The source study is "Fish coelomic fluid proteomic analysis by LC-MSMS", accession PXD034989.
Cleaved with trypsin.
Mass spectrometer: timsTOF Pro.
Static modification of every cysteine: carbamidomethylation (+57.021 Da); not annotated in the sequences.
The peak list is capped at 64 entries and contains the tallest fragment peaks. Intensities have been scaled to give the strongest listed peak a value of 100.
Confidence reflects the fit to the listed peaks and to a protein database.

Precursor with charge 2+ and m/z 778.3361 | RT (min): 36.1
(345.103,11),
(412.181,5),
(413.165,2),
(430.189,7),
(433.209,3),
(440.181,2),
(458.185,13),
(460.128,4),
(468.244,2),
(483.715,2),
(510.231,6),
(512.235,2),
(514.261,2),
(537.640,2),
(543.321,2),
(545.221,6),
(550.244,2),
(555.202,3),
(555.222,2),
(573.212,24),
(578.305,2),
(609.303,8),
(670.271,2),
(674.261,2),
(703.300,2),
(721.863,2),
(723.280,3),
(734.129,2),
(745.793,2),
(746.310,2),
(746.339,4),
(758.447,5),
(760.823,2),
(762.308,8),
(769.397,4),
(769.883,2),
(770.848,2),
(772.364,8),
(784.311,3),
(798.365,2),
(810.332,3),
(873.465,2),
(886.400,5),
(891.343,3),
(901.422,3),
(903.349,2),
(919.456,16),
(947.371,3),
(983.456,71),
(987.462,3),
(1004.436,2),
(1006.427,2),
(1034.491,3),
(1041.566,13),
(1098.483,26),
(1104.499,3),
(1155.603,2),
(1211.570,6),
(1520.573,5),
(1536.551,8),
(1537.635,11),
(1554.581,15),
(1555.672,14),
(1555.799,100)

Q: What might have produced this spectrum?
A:
- GGDDLDPNYVM[Oxidation]STR (almost certain, 99%)

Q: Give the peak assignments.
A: 510.231 = y4; 609.303 = y5; 772.364 = y6; 886.400 = y7; 983.456 = y8; 1098.483 = y9; 1211.570 = y10; 345.103 = b4; 458.185 = b5; 573.212 = b6; 670.271 = b7; 784.311 = b8; 947.371 = b9; 919.456 = y8-CH4SO; 483.715 = y8-NH3²⁺; 1034.491 = y9-CH4SO; 440.181 = b5-H2O; 555.202 = b6-H2O; 430.189 = a5; 545.221 = a6; 746.339 = precursor-CH4SO²⁺; 1555.672 = precursor

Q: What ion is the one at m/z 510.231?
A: Peak at m/z 510.231, assigned y4: the last 4 residues (MSTR), charge 1+.

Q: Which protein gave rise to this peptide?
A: creatine kinase (ckmb, A0A6P6QXY2, Carassius auratus), residues 116 to 129 (shared; other genes: 2).

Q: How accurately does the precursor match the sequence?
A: Theory gives m/z 778.3383; the error is then -2.8 ppm.